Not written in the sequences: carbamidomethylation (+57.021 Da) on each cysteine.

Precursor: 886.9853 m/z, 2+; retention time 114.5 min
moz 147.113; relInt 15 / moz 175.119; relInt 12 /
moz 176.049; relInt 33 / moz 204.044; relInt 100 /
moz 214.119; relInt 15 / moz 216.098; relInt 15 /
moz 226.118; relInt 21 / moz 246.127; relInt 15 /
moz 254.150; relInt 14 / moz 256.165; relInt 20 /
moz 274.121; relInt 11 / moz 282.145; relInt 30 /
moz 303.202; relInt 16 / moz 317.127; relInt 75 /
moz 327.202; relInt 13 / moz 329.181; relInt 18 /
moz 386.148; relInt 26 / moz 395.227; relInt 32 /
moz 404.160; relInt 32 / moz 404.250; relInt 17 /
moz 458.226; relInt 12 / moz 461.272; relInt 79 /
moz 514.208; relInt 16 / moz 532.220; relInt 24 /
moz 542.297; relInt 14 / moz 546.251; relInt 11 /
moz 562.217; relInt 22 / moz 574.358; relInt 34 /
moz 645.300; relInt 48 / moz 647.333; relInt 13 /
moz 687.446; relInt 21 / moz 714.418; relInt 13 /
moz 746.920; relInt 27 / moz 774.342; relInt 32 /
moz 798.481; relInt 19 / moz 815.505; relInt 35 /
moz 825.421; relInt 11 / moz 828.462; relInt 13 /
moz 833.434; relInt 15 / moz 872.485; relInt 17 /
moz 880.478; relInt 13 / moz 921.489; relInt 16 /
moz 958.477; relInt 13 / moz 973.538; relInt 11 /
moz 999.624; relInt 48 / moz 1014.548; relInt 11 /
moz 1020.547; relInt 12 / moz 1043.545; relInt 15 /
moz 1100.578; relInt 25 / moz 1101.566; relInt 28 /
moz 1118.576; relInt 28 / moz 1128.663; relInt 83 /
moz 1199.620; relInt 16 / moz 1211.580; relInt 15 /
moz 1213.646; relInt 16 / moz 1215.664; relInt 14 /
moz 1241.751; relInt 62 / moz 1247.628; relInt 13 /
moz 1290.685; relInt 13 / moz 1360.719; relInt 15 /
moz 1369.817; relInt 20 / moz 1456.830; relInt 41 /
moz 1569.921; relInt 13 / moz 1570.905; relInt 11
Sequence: (carb)-CISQLELAQLIGTGVK (0.99)
Modifications: carbamylation on the N-terminus
Elemental formula: C76H133N21O25S
Monoisotopic mass: 1771.9502 Da
Precursor error: +3.3 ppm
Residues the ladder does not order: L7-A8, G14-V15
Annotation: 147.113 -> y1, 303.202 -> y3, 404.250 -> y4, 461.272 -> y5, 574.358 -> y6, 687.446 -> y7, 815.505 -> y8, 999.624 -> y10, 1128.663 -> y11, 1241.751 -> y12, 1369.817 -> y13, 1456.830 -> y14, 1569.921 -> y15, 204.044 -> b1, 317.127 -> b2, 404.160 -> b3, 532.220 -> b4, 645.300 -> b5, 774.342 -> b6, 958.477 -> b8, 1199.620 -> b10, 798.481 -> y8-NH3, 386.148 -> b3-H2O, 514.208 -> b4-H2O, 176.049 -> a1, 216.098 -> int. SQ, 329.181 -> int. ISQ, 458.226 -> int. SQLE

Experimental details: The specimen is from Homo sapiens. The protein sample was treated with trypsin for digestion. Fragmentation was carried out by HCD.